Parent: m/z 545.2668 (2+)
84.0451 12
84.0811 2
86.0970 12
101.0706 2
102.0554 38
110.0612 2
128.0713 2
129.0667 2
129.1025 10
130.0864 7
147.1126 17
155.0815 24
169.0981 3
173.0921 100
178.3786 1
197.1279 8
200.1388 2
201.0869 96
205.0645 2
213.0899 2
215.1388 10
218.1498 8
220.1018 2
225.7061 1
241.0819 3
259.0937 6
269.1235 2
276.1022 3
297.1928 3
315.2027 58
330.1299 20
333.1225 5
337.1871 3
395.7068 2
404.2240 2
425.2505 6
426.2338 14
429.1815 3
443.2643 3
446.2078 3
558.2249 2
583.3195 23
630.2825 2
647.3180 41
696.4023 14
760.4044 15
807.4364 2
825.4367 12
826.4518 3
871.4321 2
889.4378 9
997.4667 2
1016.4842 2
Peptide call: AEELGM(ox)QPAK (99%)
Modifications: oxidation on M6; Monoisotopic mass: 1088.5172 Da; Precursor error: +1.7 ppm; Matched intensity: 88%; Bond coverage: 7 of 9; Order not fixed by the main ion series: A1-E2, G5-M6
Peak assignments:
84.0451  Imm-E-H2O
84.0811  Imm-K-NH3
86.0970  Imm-L/I
101.0706  Imm-Q
102.0554  Imm-E
129.1025  y1-H2O
130.0864  y1-NH3
147.1126  y1
169.0981  int. PA
173.0921  a2
200.1388  y2-H2O
201.0869  b2
205.0645  int. GM(ox)
218.1498  y2
241.0819  int. EE-H2O
259.0937  int. EE
276.1022  int. M(ox)Q
297.1928  y3-H2O
315.2027  y3
330.1299  b3
333.1225  int. GM(ox)Q
425.2505  y4-H2O
426.2338  y4-NH3
443.2643  y4
446.2078  int. LGM(ox)Q
583.3195  y6-CH4SO
647.3180  y6
696.4023  y7-CH4SO
760.4044  y7
825.4367  y8-CH4SO
826.4518  y8-CH4SO iso1
871.4321  y8-H2O
889.4378  y8

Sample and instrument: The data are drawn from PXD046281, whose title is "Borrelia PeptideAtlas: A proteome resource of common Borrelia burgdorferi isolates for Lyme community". This one is from Borreliella burgdorferi. Sample details: strain: B31-5A4; method: Q Exactive.